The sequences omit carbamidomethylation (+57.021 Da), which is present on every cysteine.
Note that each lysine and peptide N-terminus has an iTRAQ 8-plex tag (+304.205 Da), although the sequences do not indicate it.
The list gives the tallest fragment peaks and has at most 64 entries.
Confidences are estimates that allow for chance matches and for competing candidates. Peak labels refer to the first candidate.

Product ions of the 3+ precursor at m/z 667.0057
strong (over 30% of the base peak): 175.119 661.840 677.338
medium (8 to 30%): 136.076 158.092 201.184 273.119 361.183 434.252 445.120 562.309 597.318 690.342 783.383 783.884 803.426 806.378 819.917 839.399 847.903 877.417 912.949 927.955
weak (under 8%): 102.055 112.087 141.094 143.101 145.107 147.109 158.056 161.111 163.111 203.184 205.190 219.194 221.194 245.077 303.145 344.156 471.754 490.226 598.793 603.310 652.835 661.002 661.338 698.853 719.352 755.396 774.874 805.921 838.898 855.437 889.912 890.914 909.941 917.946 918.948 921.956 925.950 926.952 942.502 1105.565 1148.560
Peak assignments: 102.06 immonium E; 112.09 immonium R-NH3; 136.08 immonium Y; 158.09 y1-NH3; 175.12 y1; 245.08 int DE; 273.12 y2-NH3; 344.16 y3-NH3; 361.18 y3; 434.25 b1; 471.75 y8-NH3(2+); 490.23 y4; 562.31 b2; 597.32 y10(2+); 598.79 b7(2+); 603.31 y5; 652.84 y11-H2O(2+); 661.00 parent-H2O(3+); 661.34 parent-H2O(3+) isotope; 661.84 y11(2+); 677.34 b3; 690.34 y6; 698.85 b9(2+); 719.35 y12(2+); 755.40 b10(2+); 774.87 y13-NH3(2+); 783.38 y13(2+); 783.88 y13(2+) isotope; 803.43 y7; 806.38 b4; 819.92 b11(2+); 855.44 b12(2+); 877.42 b5; 912.95 b13(2+); 942.50 y8-NH3; 1105.57 y9-NH3
Rank 1: EQDEAYRLSLEADR
Match confidence: 99%
Backbone bonds with an ion: 12 of 13 | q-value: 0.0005 | Source protein: FAS-associated factor 1 (Faf1, Q924K2) | Neutral mass: 1997.995 Da | Order not fixed by the main ion series: Y6-R7

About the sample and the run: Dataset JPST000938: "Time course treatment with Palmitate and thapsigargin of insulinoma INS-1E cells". Sample organism: Rattus rattus. Experimental condition: material: INS-1E insulinoma cells; strain: INS-1E. Enzyme: trypsin. MS2 spectra: HCD, acquired on LTQ Orbitrap Velos.